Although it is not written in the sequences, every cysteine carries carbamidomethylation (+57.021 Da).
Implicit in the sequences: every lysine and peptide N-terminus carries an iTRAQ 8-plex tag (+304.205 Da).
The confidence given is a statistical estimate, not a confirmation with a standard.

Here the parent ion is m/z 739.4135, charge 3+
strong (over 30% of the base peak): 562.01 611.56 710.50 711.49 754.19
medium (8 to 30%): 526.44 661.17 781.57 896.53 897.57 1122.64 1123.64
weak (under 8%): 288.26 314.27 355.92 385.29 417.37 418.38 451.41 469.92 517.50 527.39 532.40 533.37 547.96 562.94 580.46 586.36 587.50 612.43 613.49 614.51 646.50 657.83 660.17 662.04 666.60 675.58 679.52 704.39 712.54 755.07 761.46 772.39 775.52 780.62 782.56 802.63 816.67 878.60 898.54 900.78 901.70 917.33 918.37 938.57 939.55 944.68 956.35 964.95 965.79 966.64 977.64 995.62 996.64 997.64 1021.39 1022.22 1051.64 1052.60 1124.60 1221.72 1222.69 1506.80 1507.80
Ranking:
* NINEYLAVVDAPPVELR [0.99]
Modifications: only the fixed ones
Monoisotopic mass: 2215.2155 Da
Precursor error: +1.4 ppm
Bond coverage: 9 of 16
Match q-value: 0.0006
Protein: FAD-dependent oxidoreductase domain-containing protein 1 (Foxred1, A6JYJ8)
Residues: 138-154
Neutral mass: 2215.219 Da
Order not shown by the fragments: N1-E4, P12-V14, E15-R17
Peak identities:
710.50: y6
355.92: y6(2+)
781.57: y7
896.53: y8
995.62: y9
775.52: b4
938.57: b5
1051.64: b6
526.44: b6(2+)
1122.64: b7
562.01: b7(2+)
1221.72: b8
611.56: b8(2+)
661.17: b9(2+)
1506.80: b11
754.19: b11(2+)
900.78: b14(2+)
977.64: y9-H2O
711.49: y6 M+1
782.56: y7 M+1
897.57: y8 M+1
939.55: b5 M+1
996.64: y9 M+1
1052.60: b6 M+1
1123.64: b7 M+1
1222.69: b8 M+1
1507.80: b11 M+1

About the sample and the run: The sample comes from Rattus rattus. Sample details: material: INS-1E insulinoma cells; strain: INS-1E. The digestion used trypsin. Spectra were recorded on LTQ Orbitrap Velos using CID fragmentation. The fragment scans are low resolution (about ±0.5 m/z).